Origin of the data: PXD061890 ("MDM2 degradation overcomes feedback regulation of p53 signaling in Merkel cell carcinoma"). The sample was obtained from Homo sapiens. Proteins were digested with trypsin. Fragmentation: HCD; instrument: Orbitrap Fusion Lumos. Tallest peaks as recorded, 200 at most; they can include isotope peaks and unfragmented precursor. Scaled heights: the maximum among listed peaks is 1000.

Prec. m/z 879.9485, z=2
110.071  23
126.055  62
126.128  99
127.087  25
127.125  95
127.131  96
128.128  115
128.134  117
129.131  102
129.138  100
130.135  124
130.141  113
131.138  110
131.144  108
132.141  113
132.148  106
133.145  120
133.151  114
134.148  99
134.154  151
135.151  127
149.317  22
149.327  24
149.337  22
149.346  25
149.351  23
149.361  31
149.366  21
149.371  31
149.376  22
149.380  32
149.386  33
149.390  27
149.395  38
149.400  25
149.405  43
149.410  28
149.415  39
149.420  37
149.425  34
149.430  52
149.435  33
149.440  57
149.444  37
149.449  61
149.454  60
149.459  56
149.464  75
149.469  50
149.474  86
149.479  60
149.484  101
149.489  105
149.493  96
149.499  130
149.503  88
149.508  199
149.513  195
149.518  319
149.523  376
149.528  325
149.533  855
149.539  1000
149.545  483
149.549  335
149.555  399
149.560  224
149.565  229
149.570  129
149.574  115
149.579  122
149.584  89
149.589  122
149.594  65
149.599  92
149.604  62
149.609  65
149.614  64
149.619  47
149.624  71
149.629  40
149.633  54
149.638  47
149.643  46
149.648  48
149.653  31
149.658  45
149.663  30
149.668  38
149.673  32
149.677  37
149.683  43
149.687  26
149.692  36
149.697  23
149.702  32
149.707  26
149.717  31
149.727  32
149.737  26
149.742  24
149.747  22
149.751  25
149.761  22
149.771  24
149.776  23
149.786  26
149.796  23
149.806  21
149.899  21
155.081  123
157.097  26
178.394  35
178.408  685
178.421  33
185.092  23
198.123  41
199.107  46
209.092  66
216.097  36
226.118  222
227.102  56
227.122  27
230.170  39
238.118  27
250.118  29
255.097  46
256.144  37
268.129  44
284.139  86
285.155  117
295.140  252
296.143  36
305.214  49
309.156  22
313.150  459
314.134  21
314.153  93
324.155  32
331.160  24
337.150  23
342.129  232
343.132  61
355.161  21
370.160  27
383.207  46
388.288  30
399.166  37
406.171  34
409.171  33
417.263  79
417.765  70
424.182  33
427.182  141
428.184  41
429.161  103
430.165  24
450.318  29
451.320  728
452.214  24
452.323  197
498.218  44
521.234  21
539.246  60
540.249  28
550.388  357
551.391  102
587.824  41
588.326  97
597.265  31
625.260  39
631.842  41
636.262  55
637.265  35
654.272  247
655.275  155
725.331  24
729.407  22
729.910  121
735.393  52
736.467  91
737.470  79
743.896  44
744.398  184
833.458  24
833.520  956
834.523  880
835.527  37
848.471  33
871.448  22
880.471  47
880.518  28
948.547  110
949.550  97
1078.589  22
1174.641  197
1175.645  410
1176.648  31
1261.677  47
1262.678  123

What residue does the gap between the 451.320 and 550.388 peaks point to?
Difference 99.068, in line with valine (V) (residue mass 99.068).

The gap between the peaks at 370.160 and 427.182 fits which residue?
Delta = 57.022; match: glycine (G) (residue mass 57.021).

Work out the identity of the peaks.
y1 at 451.32 | y2 at 550.39 | y3 at 736.47 | y4 at 833.52 | y5 at 948.55 | y7 at 1174.64 | y7²⁺ at 587.82 | y8 at 1261.68 | y11²⁺ at 743.90 | b3 at 370.16 | b4 at 427.18 | b5 at 498.22 | b2-H2O at 255.10 | b4-H2O at 409.17 | intact tag at 305.21 | tag reporter at 126.13 | tag reporter at 127.13 | tag reporter at 127.13 | tag reporter at 128.13 | tag reporter at 128.13 | tag reporter at 129.13 | tag reporter at 129.14 | tag reporter at 130.14 | tag reporter at 130.14 | tag reporter at 131.14 | tag reporter at 131.14 | tag reporter at 132.14 | tag reporter at 132.15 | tag reporter at 133.15 | tag reporter at 133.15 | tag reporter at 134.15 | tag reporter at 134.15 | tag reporter at 135.15 | b4+i at 428.18 | y1+i at 452.32 | y2+i at 551.39 | y3+i at 737.47 | y4+i at 834.52 | y4+2i at 835.53 | y5+i at 949.55

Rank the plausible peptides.
- [Acetyl]-TEPGASPEDPWVK[TMTpro] [very strong, 99%]

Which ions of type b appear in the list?
b3, b4 and b5.